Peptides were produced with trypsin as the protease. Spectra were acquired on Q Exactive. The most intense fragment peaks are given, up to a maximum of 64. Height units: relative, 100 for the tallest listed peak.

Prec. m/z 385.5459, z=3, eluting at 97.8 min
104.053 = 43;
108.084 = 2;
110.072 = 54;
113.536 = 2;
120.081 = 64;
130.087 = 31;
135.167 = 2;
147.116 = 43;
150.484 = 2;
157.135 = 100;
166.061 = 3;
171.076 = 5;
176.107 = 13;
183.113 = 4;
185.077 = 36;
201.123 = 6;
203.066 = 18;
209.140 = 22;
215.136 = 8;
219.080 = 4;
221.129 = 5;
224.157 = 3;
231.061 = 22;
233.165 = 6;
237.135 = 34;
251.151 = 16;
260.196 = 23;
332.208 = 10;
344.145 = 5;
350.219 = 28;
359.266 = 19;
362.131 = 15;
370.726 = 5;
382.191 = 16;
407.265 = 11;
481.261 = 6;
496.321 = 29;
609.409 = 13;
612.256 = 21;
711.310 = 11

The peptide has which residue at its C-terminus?
Lysine [K].

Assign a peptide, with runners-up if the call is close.
ALDDMIHVLK
Match confidence: 99%

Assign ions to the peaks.
104.05 = imm(M); 110.07 = imm(H); 130.09 = y1-NH3; 147.12 = y1; 157.14 = a2; 203.07 = internal DD-CO; 209.14 = internal HV-CO; 231.06 = internal DD; 237.14 = internal HV; 251.15 = internal IH; 260.20 = y2; 344.15 = internal LDD; 350.22 = internal IHV; 359.27 = y3; 370.73 = y6++; 382.19 = internal MIH; 481.26 = internal MIHV; 496.32 = y4; 609.41 = y5